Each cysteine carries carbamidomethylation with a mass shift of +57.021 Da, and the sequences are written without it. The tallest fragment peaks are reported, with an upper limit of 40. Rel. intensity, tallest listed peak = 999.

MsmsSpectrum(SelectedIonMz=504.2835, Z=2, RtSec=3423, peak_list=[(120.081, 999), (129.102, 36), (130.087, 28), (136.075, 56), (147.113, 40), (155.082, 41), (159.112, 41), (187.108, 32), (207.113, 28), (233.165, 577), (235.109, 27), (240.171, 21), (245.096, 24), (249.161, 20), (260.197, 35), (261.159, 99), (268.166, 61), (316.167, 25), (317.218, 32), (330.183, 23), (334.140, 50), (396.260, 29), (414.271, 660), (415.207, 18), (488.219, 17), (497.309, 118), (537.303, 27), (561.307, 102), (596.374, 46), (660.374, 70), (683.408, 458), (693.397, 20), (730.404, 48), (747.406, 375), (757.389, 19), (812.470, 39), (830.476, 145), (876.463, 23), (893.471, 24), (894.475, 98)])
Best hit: LFSVM(ox)PGLK - 0.99
Modifications: oxidation on M5
Molecular formula: C47H78N10O12S
Theoretical neutral mass: 1006.5521 Da
Cleavages seen: 8 of 8
From protein: Inter-alpha-trypsin inhibitor heavy chain H4 (ITIH4, Q14624)
Residues: 818-826
Measured neutral mass: 1006.552 Da
Stretches of unproven order: none
Interpreted peaks: y1 (147.113) | y2 (260.197) | y3 (317.218) | y4 (414.271) | y5 (561.307) | y6 (660.374) | y7 (747.406) | y8 (894.475) | b2 (261.159) | y1-H2O (129.102) | y1-NH3 (130.087) | y4-H2O (396.260) | y5-CH4SO (497.309) | y6-CH4SO (596.374) | y7-CH4SO (683.408) | y8-CH4SO (830.476) | y8-H2O (876.463) | b3-H2O (330.183) | a2 (233.165) | PG internal (155.082) | SV-CO internal (159.112) | SV internal (187.108) | FS-CO internal (207.113) | FS internal (235.109) | M(ox)P internal (245.096) | PGL internal (268.166) | SVM(ox) internal (334.140) | Imm-F (120.081)

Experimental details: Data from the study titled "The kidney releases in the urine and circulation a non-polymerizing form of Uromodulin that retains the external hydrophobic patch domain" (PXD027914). Taxon: Homo sapiens. Recorded for this sample: material: urine; method: Orbitrap Exploris 480, FAIMS 3 compensation voltages, 180 min gradient. The peptides come from proteins digested with trypsin. Peptides were fragmented with HCD.